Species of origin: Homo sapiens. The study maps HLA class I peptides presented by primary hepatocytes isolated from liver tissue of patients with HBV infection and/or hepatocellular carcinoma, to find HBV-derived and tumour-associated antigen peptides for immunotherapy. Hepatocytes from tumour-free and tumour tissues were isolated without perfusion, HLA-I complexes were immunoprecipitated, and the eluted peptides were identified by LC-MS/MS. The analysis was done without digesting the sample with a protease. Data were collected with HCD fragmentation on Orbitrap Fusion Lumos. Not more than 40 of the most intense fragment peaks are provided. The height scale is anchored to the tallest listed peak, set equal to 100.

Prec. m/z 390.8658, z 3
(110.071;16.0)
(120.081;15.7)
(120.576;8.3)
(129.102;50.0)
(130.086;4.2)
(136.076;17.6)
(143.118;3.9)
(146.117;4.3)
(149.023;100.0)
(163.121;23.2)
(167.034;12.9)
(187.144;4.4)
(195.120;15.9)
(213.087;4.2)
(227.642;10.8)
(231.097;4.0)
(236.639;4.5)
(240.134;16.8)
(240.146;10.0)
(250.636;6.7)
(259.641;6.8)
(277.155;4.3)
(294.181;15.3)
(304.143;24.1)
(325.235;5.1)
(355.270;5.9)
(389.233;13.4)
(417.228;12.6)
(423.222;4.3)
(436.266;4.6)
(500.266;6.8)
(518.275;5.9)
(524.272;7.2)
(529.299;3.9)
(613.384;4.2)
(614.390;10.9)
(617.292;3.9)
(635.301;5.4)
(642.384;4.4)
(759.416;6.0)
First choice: RM(+15.99)ITETEKF, near certain, 99%
Modifications: oxidation on M2
Calculated monoisotopic mass: 1169.5751 Da
Precursor error: +0.4 ppm
Matched intensity: 28%
Bond coverage: 6 of 8
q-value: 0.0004
Source protein: FH1/FH2 domain-containing protein 1 (FHOD1, Q9Y613)
Peak labels: {"120.081": "Imm-F", "240.146": "b2-CH4SO", "250.636": "b4-H2O^2+", "259.641": "b4^2+", "277.155": "y2-NH3", "294.181": "y2", "304.143": "b2", "389.233": "a3", "417.228": "b3", "423.222": "y3", "500.266": "b4-H2O", "518.275": "b4", "524.272": "y4", "635.301": "y5-H2O"}